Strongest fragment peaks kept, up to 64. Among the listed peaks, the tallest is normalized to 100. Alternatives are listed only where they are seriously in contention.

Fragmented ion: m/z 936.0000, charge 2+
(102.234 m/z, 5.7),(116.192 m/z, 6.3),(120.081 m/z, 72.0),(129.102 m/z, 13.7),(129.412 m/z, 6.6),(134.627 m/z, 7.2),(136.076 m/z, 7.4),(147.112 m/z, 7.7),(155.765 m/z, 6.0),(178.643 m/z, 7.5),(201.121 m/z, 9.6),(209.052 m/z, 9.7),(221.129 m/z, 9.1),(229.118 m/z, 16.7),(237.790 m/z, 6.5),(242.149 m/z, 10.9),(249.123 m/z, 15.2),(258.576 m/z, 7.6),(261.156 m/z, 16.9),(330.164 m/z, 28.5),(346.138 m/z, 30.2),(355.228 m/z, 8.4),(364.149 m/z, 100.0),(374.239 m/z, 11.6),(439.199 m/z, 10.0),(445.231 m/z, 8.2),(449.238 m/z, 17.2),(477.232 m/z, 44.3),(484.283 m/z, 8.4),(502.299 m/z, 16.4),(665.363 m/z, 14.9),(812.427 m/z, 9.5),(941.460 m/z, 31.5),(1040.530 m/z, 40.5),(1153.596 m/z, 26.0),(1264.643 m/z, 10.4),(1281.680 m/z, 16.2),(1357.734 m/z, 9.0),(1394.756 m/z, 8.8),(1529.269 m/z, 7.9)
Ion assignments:
y1 +K: 147.11
y2 +N: 261.16
y3 +L: 374.24
y4 +Q: 502.30
y5 +Y: 665.36
y6 +F: 812.43
y7 +E: 941.46
y8 +V: 1040.53
y10 +QL: 1281.68
y11 +I: 1394.76
b2 +FT: 249.12
b3 +D: 364.15
b4 +L: 477.23
y1-H2O: 129.10
y4-H2O: 484.28
y10-NH3: 1264.64
b3-H2O: 346.14
a2: 221.13
a4: 449.24
int(DL-CO): 201.12
int(DL): 229.12
int(IQ): 242.15
int(TDL): 330.16
int(FYQ): 439.20
imm(F): 120.08
imm(Y): 136.08
Candidate: FTDLIQLVEFYQLNK
ID confidence: 99%
Other contenders: n/a
Mods: none | Precursor error: -1.2 ppm | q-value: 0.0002 | Observed mass: 1869.985 Da | Stretches of unproven order: F1-T2, Q6-L7

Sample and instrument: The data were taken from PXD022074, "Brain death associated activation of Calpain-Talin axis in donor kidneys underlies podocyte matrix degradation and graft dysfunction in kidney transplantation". Sample from Homo sapiens. Sample details: run type: fraction series; material: kidney cortex biopsy, pooled; fraction: gel slice 14. The peptides come from proteins digested with trypsin. Acquired on Q Exactive HF.